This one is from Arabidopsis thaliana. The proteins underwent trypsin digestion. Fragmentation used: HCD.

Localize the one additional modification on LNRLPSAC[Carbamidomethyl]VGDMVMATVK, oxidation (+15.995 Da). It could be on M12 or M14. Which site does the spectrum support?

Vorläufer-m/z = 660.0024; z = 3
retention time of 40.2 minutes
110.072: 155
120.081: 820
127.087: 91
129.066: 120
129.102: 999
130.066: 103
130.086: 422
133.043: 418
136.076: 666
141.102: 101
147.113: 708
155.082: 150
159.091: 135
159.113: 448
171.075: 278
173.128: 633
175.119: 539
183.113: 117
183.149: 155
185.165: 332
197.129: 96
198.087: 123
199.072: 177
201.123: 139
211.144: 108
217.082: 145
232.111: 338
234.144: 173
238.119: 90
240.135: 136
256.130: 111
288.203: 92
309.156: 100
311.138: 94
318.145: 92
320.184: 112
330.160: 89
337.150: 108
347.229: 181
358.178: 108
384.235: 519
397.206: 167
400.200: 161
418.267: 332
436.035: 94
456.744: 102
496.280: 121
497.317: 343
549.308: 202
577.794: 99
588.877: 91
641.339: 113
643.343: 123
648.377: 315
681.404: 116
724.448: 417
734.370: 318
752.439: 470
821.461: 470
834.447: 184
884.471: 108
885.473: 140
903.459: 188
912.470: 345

Answer: M12 (LNRLPSAC[Carbamidomethyl]VGDM[Oxidation]VMATVK). y5 at 549.308 and y6 at 648.377: consistent with M12, not with M14.

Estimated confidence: 99%
Matched peaks: 129.102 = y1-H2O, 147.113 = y1, 384.235 = b3, 752.439 = b7, 130.086 = y1-NH3, 133.043 = C(cam) immonium, 724.448 = a7, 912.470 = b8, 497.317 = b4, 418.267 = y4, 648.377 = y6, 549.308 = y5, 903.459 = y9-CH4SO, 347.229 = y3, 201.123 = y4-NH3++, 681.404 = b6, 256.130 = int. PSA, 456.744 = b8++, 238.119 = int. PSA-H2O